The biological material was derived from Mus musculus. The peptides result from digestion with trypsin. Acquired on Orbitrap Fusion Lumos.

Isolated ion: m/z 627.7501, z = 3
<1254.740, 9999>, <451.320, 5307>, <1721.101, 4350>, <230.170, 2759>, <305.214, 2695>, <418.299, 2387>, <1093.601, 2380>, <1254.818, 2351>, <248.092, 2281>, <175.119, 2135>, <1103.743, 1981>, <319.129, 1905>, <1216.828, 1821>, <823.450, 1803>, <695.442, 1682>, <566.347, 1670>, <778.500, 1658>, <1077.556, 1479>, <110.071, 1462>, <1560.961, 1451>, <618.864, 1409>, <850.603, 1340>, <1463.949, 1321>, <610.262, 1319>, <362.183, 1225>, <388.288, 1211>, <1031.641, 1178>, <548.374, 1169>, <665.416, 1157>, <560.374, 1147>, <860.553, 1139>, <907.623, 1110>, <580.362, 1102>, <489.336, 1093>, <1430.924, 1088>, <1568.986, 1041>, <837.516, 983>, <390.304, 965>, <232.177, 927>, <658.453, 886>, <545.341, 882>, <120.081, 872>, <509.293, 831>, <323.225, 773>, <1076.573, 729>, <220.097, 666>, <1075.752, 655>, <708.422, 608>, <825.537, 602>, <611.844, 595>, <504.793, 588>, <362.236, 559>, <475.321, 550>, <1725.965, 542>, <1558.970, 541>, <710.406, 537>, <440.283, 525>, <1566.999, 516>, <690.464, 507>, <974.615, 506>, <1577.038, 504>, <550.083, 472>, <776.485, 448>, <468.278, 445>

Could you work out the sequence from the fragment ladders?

Neutral mass 1880.228 Da (precursor m/z 627.7501, 3+).

The y series is read from the C-terminus and starts from water plus a proton (19.018):
y1 451.320: +432.302 = K(+304.21)
y2 566.347: +115.027 = D
y3 665.416: +99.069 = V
y4 778.500: +113.084 = L/I
y6 974.615: +196.115 = a gap, perhaps P + V
y7 1031.641: +57.026 = G
y8 1463.949: +432.308 = K(+304.21)
The last y ion falls 417.29 short of MH+, which corresponds to L/I with the terminal +304.21

Reading from the N-terminal end, the b series starts at a proton (1.007):
b1 418.299: +417.292 = L/I with the terminal +304.21
b2 850.603: +432.304 = K(+304.21)
b3 907.623: +57.020 = G
b5 1103.743: +196.120 = a gap, perhaps P + V
b6 1216.828: +113.085 = L/I
b8 1430.924: +214.096 = a gap, perhaps D + V
The gap from the last b ion to the whole peptide (MH+, less water) is 432.30, which corresponds to K(+304.21)

The steps fix (+304.21)-LK(+304.21)G(196.120 Da)LVDK(+304.21), where a mass stands for residues that they leave open. Mass does not tell L from I, so L stands for either.

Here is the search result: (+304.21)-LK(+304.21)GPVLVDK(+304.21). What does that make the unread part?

196.120 Da is PV, whose residues add up to 196.121.
Calculated mass 1880.228 Da; observed 1880.228 Da.

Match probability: 99%
Peaks accounted for: cleaved tag (305.214), a(1) (390.304), b(1) (418.299), y(1) (451.320), y(2) (566.347), b(7) 2+ (658.453), y(3) (665.416), y(4) (778.500), b(2) (850.603), b(3) (907.623), y(6) (974.615), y(7) (1031.641), a(5) (1075.752), b(5) (1103.743), b(6) (1216.828), b(8) (1430.924), y(8) (1463.949)